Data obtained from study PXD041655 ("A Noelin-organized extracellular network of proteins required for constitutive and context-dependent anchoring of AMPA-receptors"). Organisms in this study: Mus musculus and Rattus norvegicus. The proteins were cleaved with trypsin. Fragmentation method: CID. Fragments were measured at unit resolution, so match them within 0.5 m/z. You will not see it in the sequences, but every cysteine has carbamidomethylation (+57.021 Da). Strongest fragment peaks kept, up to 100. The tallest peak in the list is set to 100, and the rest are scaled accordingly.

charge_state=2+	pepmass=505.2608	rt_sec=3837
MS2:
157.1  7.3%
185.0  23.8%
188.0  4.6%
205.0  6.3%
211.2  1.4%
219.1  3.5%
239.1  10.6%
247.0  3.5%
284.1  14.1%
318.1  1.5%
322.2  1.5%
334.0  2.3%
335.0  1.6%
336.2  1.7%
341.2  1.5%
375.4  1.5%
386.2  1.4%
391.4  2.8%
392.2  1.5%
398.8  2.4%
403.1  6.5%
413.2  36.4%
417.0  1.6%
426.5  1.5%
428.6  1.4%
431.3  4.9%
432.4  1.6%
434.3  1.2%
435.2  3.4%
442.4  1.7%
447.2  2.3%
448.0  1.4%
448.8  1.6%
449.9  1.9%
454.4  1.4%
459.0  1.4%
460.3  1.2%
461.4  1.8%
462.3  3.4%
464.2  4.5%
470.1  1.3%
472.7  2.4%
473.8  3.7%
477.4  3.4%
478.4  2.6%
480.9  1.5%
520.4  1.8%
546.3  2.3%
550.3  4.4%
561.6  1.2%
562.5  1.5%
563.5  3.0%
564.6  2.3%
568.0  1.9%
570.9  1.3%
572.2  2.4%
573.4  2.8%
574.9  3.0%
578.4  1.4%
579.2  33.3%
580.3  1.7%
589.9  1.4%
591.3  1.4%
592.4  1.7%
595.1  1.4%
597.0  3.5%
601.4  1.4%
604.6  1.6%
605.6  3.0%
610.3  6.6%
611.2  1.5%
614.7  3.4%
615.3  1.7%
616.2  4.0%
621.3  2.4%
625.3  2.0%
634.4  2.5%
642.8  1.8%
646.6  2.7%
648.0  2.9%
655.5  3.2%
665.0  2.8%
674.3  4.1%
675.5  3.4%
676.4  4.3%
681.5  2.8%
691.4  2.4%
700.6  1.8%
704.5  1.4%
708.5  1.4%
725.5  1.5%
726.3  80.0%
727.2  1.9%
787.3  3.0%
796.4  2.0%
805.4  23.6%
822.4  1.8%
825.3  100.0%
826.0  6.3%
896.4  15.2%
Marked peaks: y1 at 205.0, y3 at 464.2, y4 at 579.2, y5 at 726.3, y6 at 825.3, y6^2+ at 413.2, y7 at 896.4, b2 at 185.0, b3 at 284.1, b4 at 431.3, b5 at 546.3, b6 at 674.3, b7 at 805.4, y3-NH3 at 447.2, b7-H2O at 787.3, a2 at 157.1, b4 isotope at 432.4, y4 isotope at 580.3, y5 isotope at 727.2
Peptide candidates:
1. IAVFDKMW (confidence 0.99)
Modifications: none; Error: -3.2 ppm; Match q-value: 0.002; Residues the ladder does not order: none